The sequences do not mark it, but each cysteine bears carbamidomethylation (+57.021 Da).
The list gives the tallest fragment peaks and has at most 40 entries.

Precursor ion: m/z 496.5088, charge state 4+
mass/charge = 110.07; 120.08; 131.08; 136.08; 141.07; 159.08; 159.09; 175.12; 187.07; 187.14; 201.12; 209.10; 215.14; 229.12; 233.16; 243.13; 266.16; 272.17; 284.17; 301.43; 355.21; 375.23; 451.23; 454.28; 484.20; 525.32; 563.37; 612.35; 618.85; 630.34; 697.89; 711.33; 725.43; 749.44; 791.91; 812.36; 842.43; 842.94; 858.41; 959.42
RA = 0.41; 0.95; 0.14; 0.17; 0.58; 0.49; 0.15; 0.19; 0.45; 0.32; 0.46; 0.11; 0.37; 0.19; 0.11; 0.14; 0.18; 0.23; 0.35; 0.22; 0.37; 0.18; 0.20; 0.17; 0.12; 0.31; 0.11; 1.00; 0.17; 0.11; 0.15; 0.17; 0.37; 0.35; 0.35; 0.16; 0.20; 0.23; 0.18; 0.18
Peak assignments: 612.35 -> y6, 120.08 -> F immonium, 159.08 -> a2, 201.12 -> internal LS, 187.07 -> b2, 110.07 -> H immonium, 215.14 -> internal LT, 355.21 -> y3, 725.43 -> y7, 791.91 -> y16^2, 284.17 -> y2, 187.14 -> internal LT-28, 525.32 -> y5, 842.94 -> y17^2 M+1, 842.43 -> y17^2, 229.12 -> internal DL, 266.16 -> y2-18, 454.28 -> y4, 618.85 -> y12^2, 697.89 -> y14^2, 209.10 -> internal AH
Putative peptide: ADLTGMTGHGGLFLSAVAHK, 0.99
Modified residues: none | Chemical formula: C87H139N25O26S | Matched intensity: 67% | Backbone bonds with an ion: 11 of 19 | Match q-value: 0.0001 | Species: Danio rerio | Residues the ladder does not order: A1-D2, G5-M6, T7-G8, H9-F13, H19-K20

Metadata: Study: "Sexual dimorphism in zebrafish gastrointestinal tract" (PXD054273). The sample was prepared from Danio rerio. Label-free proteomics of the zebrafish gastrointestinal tract to identify proteins underlying sexual dimorphism in digestion, absorption and drug metabolism. Experimental condition: material: gastrointestinal tract. Digestion was done with trypsin. Spectra were recorded on Q Exactive HF using HCD fragmentation.